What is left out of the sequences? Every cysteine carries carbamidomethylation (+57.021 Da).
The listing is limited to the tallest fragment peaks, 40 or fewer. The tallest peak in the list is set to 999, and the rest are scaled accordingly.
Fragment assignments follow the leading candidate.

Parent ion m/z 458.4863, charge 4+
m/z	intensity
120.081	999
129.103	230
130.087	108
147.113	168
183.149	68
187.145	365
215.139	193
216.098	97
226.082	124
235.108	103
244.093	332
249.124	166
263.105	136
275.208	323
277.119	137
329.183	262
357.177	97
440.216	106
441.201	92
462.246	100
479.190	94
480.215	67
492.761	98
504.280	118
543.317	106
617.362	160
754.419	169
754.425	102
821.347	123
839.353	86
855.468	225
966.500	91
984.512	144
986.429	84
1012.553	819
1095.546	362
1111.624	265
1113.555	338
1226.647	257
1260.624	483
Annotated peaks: y1 +K = 147.113 | y2 +K = 275.208 | y4 +ND = 504.280 | y5 +L = 617.362 | y6 +H = 754.419 | y7 +T = 855.468 | y8 +E = 984.512 | y8++ = 492.761 | y9 +E = 1113.555 | y10 +F = 1260.624 | b2 +TL = 215.139 | b3 +N = 329.183 | y1-H2O = 129.103 | y1-NH3 = 130.087 | y8-H2O = 966.500 | y9-H2O = 1095.546 | b4-H2O = 440.216 | b4-NH3 = 441.201 | a2 = 187.145 | int. NE-CO = 216.098 | int. NE-H2O = 226.082 | int. NE = 244.093 | int. FE-CO = 249.124 | int. FE = 277.119 | int. LNE = 357.177 | imm. F = 120.081
First choice: TLNEIFEETHLNDKK
ID confidence: 99%
Also possible: nothing close
Mods: none
Molecular formula: C80H127N21O28
Mass error: +0.1 ppm
Matched intensity: 71%
Bonds covered: 11 of 14
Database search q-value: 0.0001
Species: Trichoplusia ni
Stretches of unproven order: T1-L2, E4-I5, N12-D13

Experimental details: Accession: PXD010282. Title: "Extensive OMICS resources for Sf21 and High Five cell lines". The study's record names Spodoptera frugiperda and Trichoplusia ni. The sample: strain: High Five; material: cells; extract: tryptic peptides, high pH reversed-phase prefractionated; method: MaxQuant Andromeda peak list, HCD FTMS. The enzyme used for digestion was trypsin. These are deconvoluted peaks, so an ion of higher charge, the precursor included, can appear at its 1+ m/z.